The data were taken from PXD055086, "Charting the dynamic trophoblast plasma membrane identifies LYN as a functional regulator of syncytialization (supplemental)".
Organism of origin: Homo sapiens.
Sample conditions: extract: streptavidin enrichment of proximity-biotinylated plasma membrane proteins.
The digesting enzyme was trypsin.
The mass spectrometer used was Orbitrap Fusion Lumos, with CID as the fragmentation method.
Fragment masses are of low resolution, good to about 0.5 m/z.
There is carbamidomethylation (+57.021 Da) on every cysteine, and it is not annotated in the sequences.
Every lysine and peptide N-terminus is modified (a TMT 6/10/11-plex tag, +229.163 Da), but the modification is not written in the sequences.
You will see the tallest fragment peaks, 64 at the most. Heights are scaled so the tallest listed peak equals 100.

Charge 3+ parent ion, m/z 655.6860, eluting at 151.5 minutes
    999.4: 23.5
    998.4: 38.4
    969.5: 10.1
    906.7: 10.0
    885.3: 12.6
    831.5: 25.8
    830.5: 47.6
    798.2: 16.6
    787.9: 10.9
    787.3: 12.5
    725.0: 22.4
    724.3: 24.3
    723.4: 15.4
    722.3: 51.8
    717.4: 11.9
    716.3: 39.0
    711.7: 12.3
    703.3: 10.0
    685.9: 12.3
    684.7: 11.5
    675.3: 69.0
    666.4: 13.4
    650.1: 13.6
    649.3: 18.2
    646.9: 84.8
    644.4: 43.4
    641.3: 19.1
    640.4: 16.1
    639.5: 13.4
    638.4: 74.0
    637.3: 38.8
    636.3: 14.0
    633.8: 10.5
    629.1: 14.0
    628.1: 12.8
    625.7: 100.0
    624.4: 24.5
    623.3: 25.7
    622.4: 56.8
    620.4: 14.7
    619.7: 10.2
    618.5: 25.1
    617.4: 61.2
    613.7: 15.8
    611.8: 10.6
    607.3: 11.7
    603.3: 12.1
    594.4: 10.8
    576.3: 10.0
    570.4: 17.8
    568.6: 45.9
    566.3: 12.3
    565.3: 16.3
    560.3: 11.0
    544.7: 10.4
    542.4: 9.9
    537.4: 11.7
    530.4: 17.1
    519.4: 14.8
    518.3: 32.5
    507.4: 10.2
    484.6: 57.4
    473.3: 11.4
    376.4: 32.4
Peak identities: [(484.6, "y8^2+"), (518.3, "y4"), (519.4, "y4 iso1"), (568.6, "b7^2+"), (607.3, "b3"), (617.4, "y5"), (618.5, "y5 iso1"), (622.4, "y10^2+"), (625.7, "b8^2+"), (675.3, "b9^2+"), (716.3, "y6"), (717.4, "y6 iso1"), (722.3, "b4"), (723.4, "b4 iso1"), (724.3, "b10^2+"), (830.5, "y7"), (831.5, "y7 iso1"), (885.3, "b5"), (998.4, "b6"), (999.4, "b6 iso1")]
ID: TFEDYLHNVVFVPR (near certain)
Chemical formula: C90[13C]4H138N21[15N]O24
Precursor error: +0.1 ppm
Share of listed intensity explained: 49%
Bonds covered: 8 of 13
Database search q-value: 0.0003
Organism: Homo sapiens
Neutral mass: 1964.036 Da
Order taken from the database: T1-E3, F11-R14